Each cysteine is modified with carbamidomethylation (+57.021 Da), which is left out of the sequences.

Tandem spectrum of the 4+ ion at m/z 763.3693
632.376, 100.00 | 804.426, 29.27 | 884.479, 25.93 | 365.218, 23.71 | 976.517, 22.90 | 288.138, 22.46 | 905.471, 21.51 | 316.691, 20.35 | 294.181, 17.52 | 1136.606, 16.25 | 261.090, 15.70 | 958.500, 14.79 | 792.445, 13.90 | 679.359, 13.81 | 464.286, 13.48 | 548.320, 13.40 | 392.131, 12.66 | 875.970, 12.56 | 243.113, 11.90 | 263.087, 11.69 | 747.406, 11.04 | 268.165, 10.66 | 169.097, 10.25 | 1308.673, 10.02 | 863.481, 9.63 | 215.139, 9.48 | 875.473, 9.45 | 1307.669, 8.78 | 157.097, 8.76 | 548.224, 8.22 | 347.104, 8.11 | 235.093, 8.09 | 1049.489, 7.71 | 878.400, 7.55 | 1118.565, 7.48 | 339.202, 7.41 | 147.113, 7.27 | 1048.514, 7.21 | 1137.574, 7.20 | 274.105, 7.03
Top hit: GVMMELEDCAFPLLHSMIATGDPAVAFK
Certainty: confident
Modified residues: only the fixed ones
Chemical formula: C135H212N32O40S4
Monoisotopic mass: 3049.4421 Da
Mass error: +1.9 ppm
Matched intensity: 84%
Bonds covered: 15 of 27
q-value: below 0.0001
Source protein: Malate dehydrogenase (mdh, P61973)
Neutral mass: 3049.448 Da
Order taken from the database: G1-V2, M4-E5, L6-F11, P12-H15, S16-I18
Peak labels: 632.376 y6, 804.426 y8, 884.479 y17²⁺, 365.218 y3, 976.517 y10, 288.138 b3, 905.471 y9, 316.691 y6²⁺, 294.181 y2, 261.090 int. ME, 958.500 y10-H2O, 679.359 int. PLLHSM, 464.286 y4, 548.320 int. PLLHS, 392.131 int. MME, 875.970 y17-NH3²⁺, 263.087 int. MM, 747.406 y7, 268.165 y5²⁺, 169.097 int. PA, 1308.673 y13 isotope, 875.473 y17-H2O²⁺, 1307.669 y13, 157.097 b2, 548.224 b5, 347.104 int. DCA, 235.093 int. MM-CO, 339.202 int. PAVA, 147.113 y1, 274.105 int. TGD

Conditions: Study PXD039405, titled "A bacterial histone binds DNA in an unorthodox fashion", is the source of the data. Protein cleavage by trypsin. MS2 fragmentation method: HCD.